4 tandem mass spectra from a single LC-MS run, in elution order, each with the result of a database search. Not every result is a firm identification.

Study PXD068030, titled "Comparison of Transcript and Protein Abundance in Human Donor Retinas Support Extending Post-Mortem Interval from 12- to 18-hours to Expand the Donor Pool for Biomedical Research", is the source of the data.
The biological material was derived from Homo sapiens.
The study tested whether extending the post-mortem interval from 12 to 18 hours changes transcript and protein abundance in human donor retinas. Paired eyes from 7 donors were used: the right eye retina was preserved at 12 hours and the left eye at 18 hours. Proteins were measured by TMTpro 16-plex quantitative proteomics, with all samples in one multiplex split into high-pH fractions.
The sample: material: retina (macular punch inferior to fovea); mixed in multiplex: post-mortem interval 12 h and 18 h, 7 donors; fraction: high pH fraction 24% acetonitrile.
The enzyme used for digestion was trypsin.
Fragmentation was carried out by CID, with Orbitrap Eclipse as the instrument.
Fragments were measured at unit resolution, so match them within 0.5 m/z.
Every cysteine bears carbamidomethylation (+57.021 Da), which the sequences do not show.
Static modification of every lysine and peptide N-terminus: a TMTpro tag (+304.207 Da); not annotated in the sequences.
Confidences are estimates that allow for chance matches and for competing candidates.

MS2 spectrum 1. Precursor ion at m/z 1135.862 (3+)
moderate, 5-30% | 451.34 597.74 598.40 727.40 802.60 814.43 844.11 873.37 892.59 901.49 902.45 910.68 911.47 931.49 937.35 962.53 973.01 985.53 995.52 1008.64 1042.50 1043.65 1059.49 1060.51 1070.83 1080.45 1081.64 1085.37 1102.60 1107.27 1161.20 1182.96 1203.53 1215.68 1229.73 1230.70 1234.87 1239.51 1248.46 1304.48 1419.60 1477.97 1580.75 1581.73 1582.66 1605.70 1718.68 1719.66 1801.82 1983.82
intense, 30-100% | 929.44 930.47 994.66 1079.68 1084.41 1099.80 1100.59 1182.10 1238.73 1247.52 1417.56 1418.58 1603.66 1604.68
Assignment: WDEDSFYGLWDTNDEQGLN[+0.9840]SEFK selected as M+1 (confidence 0.90)
Modifications: deamidation on N19
Molecular formula: C141[13C]14H216N30[15N]4O52
Stretches of unproven order: W1-S5, N13-G17
Peak assignments:
m/z 451.34: y1
m/z 598.40: y2
m/z 727.40: y3
m/z 814.43: y4
m/z 844.11: y12^2
m/z 892.59: y13-H2O^2
m/z 901.49: y13^2 or b12-H2O^2
m/z 910.68: b12^2
m/z 911.47: y5-H2O
m/z 929.44: y5
m/z 930.47: y5 iso1
m/z 937.35: b5
m/z 985.53: y14-H2O^2
m/z 994.66: y14^2
m/z 1042.50: y6
m/z 1079.68: y16^2
m/z 1084.41: b6
m/z 1085.37: b6 iso1
m/z 1161.20: y17^2
m/z 1182.10: b17^2
m/z 1229.73: b18-H2O^2
m/z 1234.87: y18^2
m/z 1238.73: b18^2
m/z 1247.52: b7
m/z 1248.46: b7 iso1
m/z 1304.48: b8
m/z 1417.56: b9
m/z 1418.58: b9 iso1
m/z 1477.97: b22^2
m/z 1603.66: b10
m/z 1604.68: b10 iso1
m/z 1718.68: b11
m/z 1719.66: b11 iso1
m/z 1801.82: y13

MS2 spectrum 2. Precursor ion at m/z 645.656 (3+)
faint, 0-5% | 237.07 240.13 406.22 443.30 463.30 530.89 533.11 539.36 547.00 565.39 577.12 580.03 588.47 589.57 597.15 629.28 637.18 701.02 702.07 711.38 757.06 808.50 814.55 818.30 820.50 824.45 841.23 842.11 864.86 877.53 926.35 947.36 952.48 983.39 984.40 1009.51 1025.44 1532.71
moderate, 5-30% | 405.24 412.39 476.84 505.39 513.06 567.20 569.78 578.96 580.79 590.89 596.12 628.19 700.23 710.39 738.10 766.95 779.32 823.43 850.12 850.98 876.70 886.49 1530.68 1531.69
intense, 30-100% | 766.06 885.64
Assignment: EYIIEGFENMPAAF (confidence 0.90)
Modifications: only the fixed ones
Molecular formula: C84[13C]7H132N16[15N]2O26S
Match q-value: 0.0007
Stretches of unproven order: E1-I3, E8-M10
Peak assignments:
m/z 237.07: y2
m/z 405.24: y4
m/z 412.39: b4^2
m/z 476.84: b5^2
m/z 505.39: b6^2
m/z 569.78: b7-H2O^2
m/z 578.96: b7^2
m/z 710.39: b3
m/z 711.38: b3 iso1
m/z 766.06: b10^2
m/z 779.32: y7
m/z 814.55: b11^2
m/z 823.43: b4
m/z 824.45: b4 iso1
m/z 850.12: b12^2
m/z 885.64: b13^2
m/z 926.35: y8
m/z 952.48: b5
m/z 983.39: y9
m/z 984.40: y9 iso1
m/z 1009.51: b6
m/z 1530.68: b10
m/z 1531.69: b10 iso1

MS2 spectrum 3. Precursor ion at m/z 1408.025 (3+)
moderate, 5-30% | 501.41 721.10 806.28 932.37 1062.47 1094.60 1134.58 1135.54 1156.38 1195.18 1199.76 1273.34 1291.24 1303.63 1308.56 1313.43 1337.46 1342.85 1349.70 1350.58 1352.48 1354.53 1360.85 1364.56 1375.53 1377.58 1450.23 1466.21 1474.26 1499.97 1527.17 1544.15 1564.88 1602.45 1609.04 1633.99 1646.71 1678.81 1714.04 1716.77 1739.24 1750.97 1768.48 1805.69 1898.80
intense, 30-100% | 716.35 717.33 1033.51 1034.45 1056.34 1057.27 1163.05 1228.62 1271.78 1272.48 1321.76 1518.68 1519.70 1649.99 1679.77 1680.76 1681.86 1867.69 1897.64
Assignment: ESPLSLYNEELVSMN[+0.9840]VQGDYEPTDATGFININSLR selected as M+1 (confidence 0.40); alternatively ESPLSLYNEELVSMNVQGDYEPTDATGFININ[+0.9840]SLR selected as M+1 (confidence 0.15); alternatively ESPLSLYNEELVSMNVQ[+0.9840]GDYEPTDATGFININSLR selected as M+1 (confidence 0.15); alternatively ESPLSLYNEELVSMNVQGDYEPTDATGFIN[+0.9840]INSLR selected as M+1 (confidence 0.15)
Peak assignments, taking the likeliest candidate:
m/z 716.35: y6
m/z 1033.51: y9
m/z 1056.34: y19^2
m/z 1094.60: b7
m/z 1134.58: y10
m/z 1163.05: y21^2
m/z 1228.62: y22^2
m/z 1272.48: y23^2
m/z 1303.63: y12-NH3
m/z 1321.76: y24^2
m/z 1337.46: b9
m/z 1352.48: b21^2
m/z 1518.68: y14
m/z 1519.70: y14 iso1
m/z 1544.15: b25^2
m/z 1678.81: b12

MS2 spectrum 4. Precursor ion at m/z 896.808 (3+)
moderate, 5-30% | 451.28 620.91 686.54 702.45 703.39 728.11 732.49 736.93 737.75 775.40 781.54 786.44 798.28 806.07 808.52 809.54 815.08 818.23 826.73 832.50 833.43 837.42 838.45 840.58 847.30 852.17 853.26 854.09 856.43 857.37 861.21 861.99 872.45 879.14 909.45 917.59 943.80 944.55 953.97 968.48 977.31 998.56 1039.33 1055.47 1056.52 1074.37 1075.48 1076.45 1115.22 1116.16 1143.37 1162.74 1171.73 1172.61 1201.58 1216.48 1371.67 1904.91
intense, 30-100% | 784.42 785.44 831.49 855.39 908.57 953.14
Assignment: no peptide assigned